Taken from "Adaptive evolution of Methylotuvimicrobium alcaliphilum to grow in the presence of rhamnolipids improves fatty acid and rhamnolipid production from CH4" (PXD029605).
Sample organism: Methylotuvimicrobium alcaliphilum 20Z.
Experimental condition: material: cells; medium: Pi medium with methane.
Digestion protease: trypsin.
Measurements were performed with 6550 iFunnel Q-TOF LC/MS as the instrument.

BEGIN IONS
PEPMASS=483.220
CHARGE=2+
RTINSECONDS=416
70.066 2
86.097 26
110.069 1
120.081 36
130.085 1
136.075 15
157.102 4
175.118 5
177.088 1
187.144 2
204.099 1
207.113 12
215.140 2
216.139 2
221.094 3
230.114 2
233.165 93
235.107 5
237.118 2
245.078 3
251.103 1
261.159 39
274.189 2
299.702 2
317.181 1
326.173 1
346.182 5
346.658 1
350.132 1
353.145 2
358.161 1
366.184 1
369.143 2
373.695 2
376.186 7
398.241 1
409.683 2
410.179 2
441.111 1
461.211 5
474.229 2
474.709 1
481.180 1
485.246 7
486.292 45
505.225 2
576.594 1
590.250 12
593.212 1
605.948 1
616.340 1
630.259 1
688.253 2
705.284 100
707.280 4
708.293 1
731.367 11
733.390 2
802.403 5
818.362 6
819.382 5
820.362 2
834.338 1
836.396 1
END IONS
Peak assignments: 175.118 is y1 +R, 346.182 is y3 +GN, 461.211 is y4 +D, 590.250 is y5 +E, 705.284 is y6 +D, 353.145 is y6^2, 818.362 is y7 +I, 409.683 is y7^2, 261.159 is b2 +FI, 376.186 is b3 +D, 505.225 is b4 +E, 688.253 is y6-17, 233.165 is a2, 474.709 is precursor-17^2, 245.078 is int. DE, 358.161 is int. IDE, 86.097 is immonium L/I, 120.081 is immonium F
Proposed sequence: FIDEDGNR
Certainty: 0.99
Not ruled out: none in contention
PTMs: none; Formula: C40H60N12O16; Monoisotopic mass: 964.4250 Da; Intensity explained: 67%; Bonds covered: 6 of 7; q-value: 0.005; From protein: Particulate methane monooxygenase, B subunit (pmoB, G4SZ64); Protein positions: 393-400; Protein's organism: Methylotuvimicrobium alcaliphilum; Neutral mass: 964.425 Da